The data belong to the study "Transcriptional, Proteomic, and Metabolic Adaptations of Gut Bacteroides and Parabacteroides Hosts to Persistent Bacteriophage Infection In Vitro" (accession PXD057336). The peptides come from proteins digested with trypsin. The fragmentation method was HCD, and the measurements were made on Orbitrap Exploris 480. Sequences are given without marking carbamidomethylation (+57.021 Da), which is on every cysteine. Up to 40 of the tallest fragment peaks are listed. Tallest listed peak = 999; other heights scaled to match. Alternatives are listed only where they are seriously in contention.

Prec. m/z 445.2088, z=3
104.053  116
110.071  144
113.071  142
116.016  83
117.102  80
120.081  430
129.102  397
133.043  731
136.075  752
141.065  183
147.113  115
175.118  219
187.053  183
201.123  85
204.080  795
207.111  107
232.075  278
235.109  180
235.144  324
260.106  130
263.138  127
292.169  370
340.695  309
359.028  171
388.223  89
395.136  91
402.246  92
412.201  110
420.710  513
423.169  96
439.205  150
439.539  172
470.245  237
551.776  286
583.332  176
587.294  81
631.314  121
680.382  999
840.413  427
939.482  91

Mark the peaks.
175.118: y1 +R
583.332: y5
292.169: y5 2+
680.382: y6 +P
340.695: y6 2+
840.413: y7 +C
420.710: y7 2+
939.482: y8 +V
470.245: y8 2+
551.776: y9 2+ +Y
587.294: y10 2+ +A
232.075: b2 +CA
395.136: b3 +Y
412.201: y7-NH3 2+
133.043: a1
204.080: a2
439.205: prec-H2O 3+
201.123: int(SI)
207.111: int(AY-CO)
235.109: int(AY)
235.144: int(YV-CO)
260.106: int(VC)
263.138: int(YV)
423.169: int(YVC)
110.071: imm(H)
136.075: imm(Y)
439.539: prec-H2O 3+ isotope

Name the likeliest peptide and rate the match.
CAYVCPHASIR
Match probability: 99%